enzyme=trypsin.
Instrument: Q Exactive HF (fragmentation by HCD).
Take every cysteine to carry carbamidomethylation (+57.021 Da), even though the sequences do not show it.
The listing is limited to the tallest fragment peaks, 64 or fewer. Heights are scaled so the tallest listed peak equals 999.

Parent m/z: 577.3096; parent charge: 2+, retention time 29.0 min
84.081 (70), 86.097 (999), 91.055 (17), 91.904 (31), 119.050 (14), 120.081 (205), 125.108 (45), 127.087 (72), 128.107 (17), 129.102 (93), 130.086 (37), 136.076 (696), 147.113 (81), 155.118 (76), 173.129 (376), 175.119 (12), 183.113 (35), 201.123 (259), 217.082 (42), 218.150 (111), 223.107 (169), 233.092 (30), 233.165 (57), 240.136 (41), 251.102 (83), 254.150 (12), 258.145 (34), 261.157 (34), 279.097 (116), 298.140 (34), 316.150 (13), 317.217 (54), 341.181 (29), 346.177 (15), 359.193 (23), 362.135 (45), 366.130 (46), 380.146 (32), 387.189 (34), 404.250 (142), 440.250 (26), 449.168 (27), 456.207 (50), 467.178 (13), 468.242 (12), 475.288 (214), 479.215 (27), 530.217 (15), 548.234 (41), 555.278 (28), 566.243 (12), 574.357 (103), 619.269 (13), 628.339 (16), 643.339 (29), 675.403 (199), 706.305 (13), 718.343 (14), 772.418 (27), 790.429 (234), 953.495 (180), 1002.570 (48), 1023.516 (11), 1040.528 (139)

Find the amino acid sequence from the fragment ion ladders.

In neutral form, the 2+ precursor at m/z 577.3096 has a mass of 1152.605 Da.

In the y series, reading runs from the C-terminus and begins at water plus a proton (19.018):
y1 147.113: +128.095 = K
y2 218.150: +71.037 = A
y3 317.217: +99.067 = V
y4 404.250: +87.033 = S
y5 475.288: +71.038 = A
y6 574.357: +99.069 = V
y7 675.403: +101.046 = T
y8 790.429: +115.026 = D
y9 953.495: +163.066 = Y
y10 1040.528: +87.033 = S
Gap between the last y ion and the whole peptide (MH+): 113.08 = L/I

For the b series, read from the N-terminus and start from a proton (1.007):
b2 201.123: +200.116 = perhaps L/I + S, or T + V (order unknown)
b4 479.215: +278.092 = perhaps D + Y, or F + M, or M + M(+15.99) (order unknown)

For the matched peptide, LSYDTVASVAK, the calculated mass is 1152.603 Da. The masses do not tell L from I, so that choice is not read from the ladders.

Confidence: 0.99
Peak identities:
84.08: K-NH3 immonium
86.10: L/I immonium
129.10: y1-H2O+
130.09: y1-NH3+
136.08: Y immonium
147.11: y1+
173.13: a2+
183.11: b2-H2O+
201.12: b2+
217.08: internal-DT
218.15: y2+
223.11: internal-SY-CO
233.09: internal-SY-H2O
240.14: internal-VAS-H2O
251.10: internal-SY
258.15: internal-VAS
279.10: internal-YD
298.14: internal-DTV-H2O
316.15: internal-DTV
317.22: y3+
346.18: b3-H2O+
359.19: internal-TVAS
362.14: internal-YDT-H2O
366.13: internal-SYD
380.15: internal-YDT
387.19: internal-DTVA
404.25: y4+
467.18: internal-SYDT
468.24: y9-H2O++
475.29: y5+
479.22: b4+
574.36: y6+
675.40: y7+
772.42: y8-H2O+
790.43: y8+
953.50: y9+
1040.53: y10+